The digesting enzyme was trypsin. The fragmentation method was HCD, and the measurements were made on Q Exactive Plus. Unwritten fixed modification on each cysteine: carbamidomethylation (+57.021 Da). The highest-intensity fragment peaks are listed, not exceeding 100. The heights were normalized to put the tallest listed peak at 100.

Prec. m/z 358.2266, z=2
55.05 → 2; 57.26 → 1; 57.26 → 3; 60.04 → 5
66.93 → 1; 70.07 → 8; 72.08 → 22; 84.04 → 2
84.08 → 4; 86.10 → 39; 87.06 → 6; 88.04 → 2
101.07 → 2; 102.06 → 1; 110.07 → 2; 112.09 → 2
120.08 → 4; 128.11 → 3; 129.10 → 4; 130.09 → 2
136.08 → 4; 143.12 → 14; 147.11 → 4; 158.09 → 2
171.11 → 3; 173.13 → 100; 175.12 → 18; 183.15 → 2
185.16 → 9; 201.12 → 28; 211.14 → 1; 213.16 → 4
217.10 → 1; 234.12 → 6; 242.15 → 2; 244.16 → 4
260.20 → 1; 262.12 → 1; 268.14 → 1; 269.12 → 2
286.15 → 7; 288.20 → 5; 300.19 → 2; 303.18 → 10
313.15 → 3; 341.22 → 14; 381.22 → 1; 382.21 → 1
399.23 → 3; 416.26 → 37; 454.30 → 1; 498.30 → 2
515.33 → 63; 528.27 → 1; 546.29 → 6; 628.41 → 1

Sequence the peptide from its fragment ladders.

Charge 2+ and m/z 358.2266 put the neutral mass of the precursor at 714.439 Da.

y series, read from the C-terminus, beginning at water plus a proton (19.018):
y1 175.12: +156.10 = R
y? 303.18: +128.06 = possibly Q, or A + G (order not shown)
y? 416.26: +113.08 = L/I
y? 515.33: +99.07 = V
y? 628.41: +113.08 = L/I
Beyond the last y ion, up to the whole peptide (MH+): 87.04 = S

From a start of one proton (1.007), the b ions read from the N-terminal end:
b2 201.12: +200.11 = possibly L/I + S, or T + V (order not shown)
b3 300.19: +99.07 = V

So far the sequence reads SLVL[128.06 Da]R, with masses in place of the unread parts. L stands for leucine or isoleucine, which have the same mass.

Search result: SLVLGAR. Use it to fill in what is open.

128.06: GA, 128.059 by calculation
Total: 714.439 Da calculated, 714.439 Da from the precursor.

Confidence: near certain
Identified fragments: 175.12: y1, 303.18: y3, 416.26: y4, 515.33: y5, 628.41: y6, 201.12: b2, 300.19: b3, 158.09: y1-NH3, 286.15: y3-NH3, 399.23: y4-NH3, 498.30: y5-NH3, 60.04: a1, 173.13: a2, 143.12: int LG-CO, 171.11: int LG, 185.16: int LV-CO, 213.16: int LV, 242.15: int LGA, 341.22: int VLGA, 72.08: imm. V, 86.10: imm. L/I, 112.09: imm. R-NH3